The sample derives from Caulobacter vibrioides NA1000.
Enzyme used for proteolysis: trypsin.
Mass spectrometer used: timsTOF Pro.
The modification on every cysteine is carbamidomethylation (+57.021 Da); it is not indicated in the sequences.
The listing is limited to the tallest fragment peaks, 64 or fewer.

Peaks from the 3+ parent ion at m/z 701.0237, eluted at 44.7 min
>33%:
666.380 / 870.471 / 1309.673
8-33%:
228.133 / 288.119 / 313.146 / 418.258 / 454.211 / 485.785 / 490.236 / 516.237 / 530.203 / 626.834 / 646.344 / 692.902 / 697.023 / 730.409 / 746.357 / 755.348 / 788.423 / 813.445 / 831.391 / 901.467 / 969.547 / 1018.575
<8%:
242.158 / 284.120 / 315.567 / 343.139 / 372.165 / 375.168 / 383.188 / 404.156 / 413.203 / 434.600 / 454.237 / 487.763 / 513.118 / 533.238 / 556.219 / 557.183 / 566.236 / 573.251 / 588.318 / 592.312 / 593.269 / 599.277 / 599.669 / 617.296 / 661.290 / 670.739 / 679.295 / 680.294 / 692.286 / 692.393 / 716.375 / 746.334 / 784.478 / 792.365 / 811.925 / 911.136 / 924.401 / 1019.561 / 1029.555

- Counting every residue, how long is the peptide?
  Peptide length = 20 residues.

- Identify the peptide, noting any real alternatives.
  1. ATDVEYLGPGEVGFFTASIK: near certain, 99%

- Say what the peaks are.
  288.119 is b3, 418.258 is y4, 516.237 is b5, 626.834 is y12²⁺, 646.344 is y13-H2O²⁺, 661.290 is b6-H2O, 666.380 is y6, 679.295 is b6, 792.365 is b7, 813.445 is y7, 831.391 is b8-H2O, 870.471 is y8, 969.547 is y9, 1309.673 is y13

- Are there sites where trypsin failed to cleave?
  The peptide contains none.